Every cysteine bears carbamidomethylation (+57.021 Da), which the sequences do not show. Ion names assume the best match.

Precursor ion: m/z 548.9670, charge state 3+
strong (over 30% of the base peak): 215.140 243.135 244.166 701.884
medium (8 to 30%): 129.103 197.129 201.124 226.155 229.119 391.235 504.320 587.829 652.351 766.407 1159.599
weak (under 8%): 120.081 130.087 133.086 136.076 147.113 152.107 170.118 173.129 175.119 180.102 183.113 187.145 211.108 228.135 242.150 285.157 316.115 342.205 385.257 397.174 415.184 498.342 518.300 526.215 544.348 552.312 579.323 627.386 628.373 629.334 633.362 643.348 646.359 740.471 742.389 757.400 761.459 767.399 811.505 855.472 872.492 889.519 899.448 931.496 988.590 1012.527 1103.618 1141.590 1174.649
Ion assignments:
120.081: immonium F
129.103: y1-H2O
130.087: y1-NH3
147.113: y1
201.124: internal EV-CO
211.108: internal EV-H2O
215.140: a2
226.155: y2-H2O
228.135: internal VQ
229.119: internal EV
243.135: b2
244.166: y2
316.115: internal Q(+0.98)AD
342.205: b3
391.235: y3
415.184: internal VQ(+0.98)AD
504.320: y4
518.300: internal KEIF
552.312: y9(2+)
587.829: y10(2+)
633.362: y5
643.348: y11-H2O(2+)
652.351: y11(2+)
701.884: y12(2+)
757.400: y13-H2O(2+)
761.459: y6
766.407: y13(2+)
872.492: y7-NH3
889.519: y7
988.590: y8
1012.527: b9
1103.618: y9
1174.649: y10
Proposed sequence: LEVQ(+0.98)ADVQKEIFPK, 99%
Modifications: deamidation on Q4; Chemical formula: C75H121N17O24; Monoisotopic mass: 1643.8770 Da; Intensity explained: 78%; Protein: E3 ubiquitin-protein ligase RNF19B (RNF19B, Q6ZMZ0); Taxon: Homo sapiens; Residues the ladder does not order: none

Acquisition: Source organism: Homo sapiens. Digest: trypsin. Fragmentation was carried out by HCD.